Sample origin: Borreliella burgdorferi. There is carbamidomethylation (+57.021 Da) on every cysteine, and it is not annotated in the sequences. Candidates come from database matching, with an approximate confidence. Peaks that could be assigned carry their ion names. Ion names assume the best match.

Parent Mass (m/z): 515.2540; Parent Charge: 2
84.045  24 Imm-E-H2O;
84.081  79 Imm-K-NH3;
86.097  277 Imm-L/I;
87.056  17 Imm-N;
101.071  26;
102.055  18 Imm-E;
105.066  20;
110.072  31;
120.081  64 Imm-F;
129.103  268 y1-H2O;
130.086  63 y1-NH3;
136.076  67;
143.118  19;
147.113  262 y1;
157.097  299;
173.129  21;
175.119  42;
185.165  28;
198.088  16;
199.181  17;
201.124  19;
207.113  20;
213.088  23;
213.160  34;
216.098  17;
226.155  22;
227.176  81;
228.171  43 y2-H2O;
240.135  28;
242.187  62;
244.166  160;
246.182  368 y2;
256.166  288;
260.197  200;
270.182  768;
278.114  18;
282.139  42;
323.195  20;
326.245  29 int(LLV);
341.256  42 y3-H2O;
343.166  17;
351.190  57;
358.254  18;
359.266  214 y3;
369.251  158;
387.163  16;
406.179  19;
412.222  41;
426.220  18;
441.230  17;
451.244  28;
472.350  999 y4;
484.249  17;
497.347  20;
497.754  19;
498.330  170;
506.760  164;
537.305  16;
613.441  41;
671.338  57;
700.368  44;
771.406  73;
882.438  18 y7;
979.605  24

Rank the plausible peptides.
  FS(ph)ENLLVK: near certain

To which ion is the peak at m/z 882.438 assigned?
The ion y7 accounts for m/z 882.438: the last 7 residues (SENLLVK), charge 1+.

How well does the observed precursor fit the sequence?
The error is -0.9 ppm relative to the theoretical m/z of 515.2545.

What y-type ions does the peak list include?
y1, y2, y3, y4 and y7.